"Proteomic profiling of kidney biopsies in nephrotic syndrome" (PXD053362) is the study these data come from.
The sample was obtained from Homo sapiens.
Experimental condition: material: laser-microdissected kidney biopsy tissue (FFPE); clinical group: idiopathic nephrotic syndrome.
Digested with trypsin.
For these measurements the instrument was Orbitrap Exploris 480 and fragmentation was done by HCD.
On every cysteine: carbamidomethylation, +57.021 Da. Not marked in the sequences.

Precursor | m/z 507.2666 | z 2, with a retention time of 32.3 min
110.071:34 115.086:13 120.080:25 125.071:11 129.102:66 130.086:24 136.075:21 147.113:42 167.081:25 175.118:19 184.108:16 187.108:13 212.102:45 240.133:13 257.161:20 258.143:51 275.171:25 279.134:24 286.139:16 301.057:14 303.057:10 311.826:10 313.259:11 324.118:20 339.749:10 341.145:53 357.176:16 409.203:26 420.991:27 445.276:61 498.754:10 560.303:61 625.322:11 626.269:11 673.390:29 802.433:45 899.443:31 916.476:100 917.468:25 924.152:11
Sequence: PNEIDGLQK (confidence 0.99)
Elemental formula: C43H72N12O16
Monoisotopic mass: 1012.5189 Da
Mass error: -0.3 ppm
Explained intensity: 67%
Cleavages seen: 7 of 8
Neutral mass: 1012.519 Da
Order not shown by the fragments: G6-L7
Matched peaks:
110.071 34 none
115.086 13 none
120.080 25 none
125.071 11 none
129.102 66 y1-H2O
130.086 24 y1-NH3
136.075 21 none
147.113 42 y1
167.081 25 none
175.118 19 none
184.108 16 a2
187.108 13 none
212.102 45 b2
240.133 13 none
257.161 20 y2-H2O
258.143 51 y2-NH3
275.171 25 y2
279.134 24 none
286.139 16 IDG internal
301.057 14 none
303.057 10 none
311.826 10 none
313.259 11 none
324.118 20 b3-NH3
339.749 10 none
341.145 53 b3
357.176 16 NEI internal
409.203 26 none
420.991 27 none
445.276 61 y4
498.754 10 p-NH3²⁺
560.303 61 y5
625.322 11 none
626.269 11 none
673.390 29 y6
802.433 45 y7
899.443 31 y8-NH3
916.476 100 y8
917.468 25 none
924.152 11 none